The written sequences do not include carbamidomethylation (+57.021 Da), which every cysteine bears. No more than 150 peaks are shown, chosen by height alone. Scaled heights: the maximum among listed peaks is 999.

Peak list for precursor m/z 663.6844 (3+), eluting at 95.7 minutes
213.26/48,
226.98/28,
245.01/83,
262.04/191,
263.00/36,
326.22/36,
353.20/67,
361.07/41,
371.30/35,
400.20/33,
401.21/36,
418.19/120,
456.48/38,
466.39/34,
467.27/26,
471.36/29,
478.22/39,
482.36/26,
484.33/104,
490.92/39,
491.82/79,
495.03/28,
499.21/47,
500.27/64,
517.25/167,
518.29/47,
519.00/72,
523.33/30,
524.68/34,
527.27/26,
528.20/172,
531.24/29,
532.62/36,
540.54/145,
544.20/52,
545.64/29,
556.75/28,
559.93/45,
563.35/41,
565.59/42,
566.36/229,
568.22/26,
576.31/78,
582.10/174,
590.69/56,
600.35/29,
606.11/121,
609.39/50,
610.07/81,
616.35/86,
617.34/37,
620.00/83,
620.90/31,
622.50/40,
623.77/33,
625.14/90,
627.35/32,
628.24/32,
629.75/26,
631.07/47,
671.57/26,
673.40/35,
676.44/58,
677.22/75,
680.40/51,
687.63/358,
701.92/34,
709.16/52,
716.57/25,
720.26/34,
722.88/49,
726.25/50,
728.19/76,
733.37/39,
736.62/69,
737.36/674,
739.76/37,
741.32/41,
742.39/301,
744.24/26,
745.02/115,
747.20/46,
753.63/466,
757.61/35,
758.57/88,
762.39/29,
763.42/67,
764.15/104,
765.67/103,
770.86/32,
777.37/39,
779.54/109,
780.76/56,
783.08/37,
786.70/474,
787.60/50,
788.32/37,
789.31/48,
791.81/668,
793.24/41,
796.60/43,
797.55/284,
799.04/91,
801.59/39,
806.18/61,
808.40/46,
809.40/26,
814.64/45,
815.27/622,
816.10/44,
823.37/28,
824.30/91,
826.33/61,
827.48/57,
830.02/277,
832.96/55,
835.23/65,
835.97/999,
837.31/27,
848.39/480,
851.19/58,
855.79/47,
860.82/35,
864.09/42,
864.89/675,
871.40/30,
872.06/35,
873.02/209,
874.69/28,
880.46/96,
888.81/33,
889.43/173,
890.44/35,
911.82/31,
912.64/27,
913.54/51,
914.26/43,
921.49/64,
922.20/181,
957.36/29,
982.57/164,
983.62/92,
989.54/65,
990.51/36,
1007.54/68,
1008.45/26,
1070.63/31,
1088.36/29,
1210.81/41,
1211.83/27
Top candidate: VIISAPSKDAPMYVVGVNE
Estimated confidence: 99%
Modifications: none | Chemical formula: C89H145N21O28S | Calculated monoisotopic mass: 1988.0289 Da | Precursor mass error: +1.3 ppm | Backbone bonds with an ion: 11 of 18 | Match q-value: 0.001 | Species: Schizosaccharomyces pombe | Cleavage: one end was not made by the enzyme | Order taken from the database: V1-I2, S4-A5, P6-A10, N18-E19
Explained peaks:
| m/z | ion |
|---|---|
| 245.01 | y2-NH3 |
| 262.04 | y2 |
| 326.22 | b3 |
| 361.07 | y3 |
| 418.19 | y4 |
| 484.33 | b5 |
| 517.25 | y5 |
| 518.29 | y5 isotope |
| 540.54 | b11²⁺ |
| 606.11 | b12²⁺ |
| 616.35 | y6 |
| 617.34 | y6 isotope |
| 687.63 | b13²⁺ |
| 737.36 | b14²⁺ |
| 753.63 | y14²⁺ |
| 779.54 | y7 or b8-NH3 |
| 786.70 | b15²⁺ |
| 815.27 | b16²⁺ |
| 864.89 | b17²⁺ |
| 889.43 | y17²⁺ |
| 982.57 | b10 |
| 983.62 | b10 isotope |
| 1007.54 | y9 |
| 1008.45 | y9 isotope |

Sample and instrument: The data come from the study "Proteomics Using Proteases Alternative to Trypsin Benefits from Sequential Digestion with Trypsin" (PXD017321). Source organism: Schizosaccharomyces pombe OY26. Cells lysed in RIPA with protease inhibitors, short in-gel run on 4-12% Bis-Tris gel, reduction/alkylation, in-gel digestion (AspN or GluC, 16 h), C18 StageTip desalting; nanoLC C18 110 min gradient, Orbitrap Elite, top-20 CID in ion trap. The sample was digested using Glu-C. The mass spectrometer used was LTQ Orbitrap Elite, with CID as the fragmentation method. Low-resolution MS/MS; allow 0.5 m/z on fragment masses.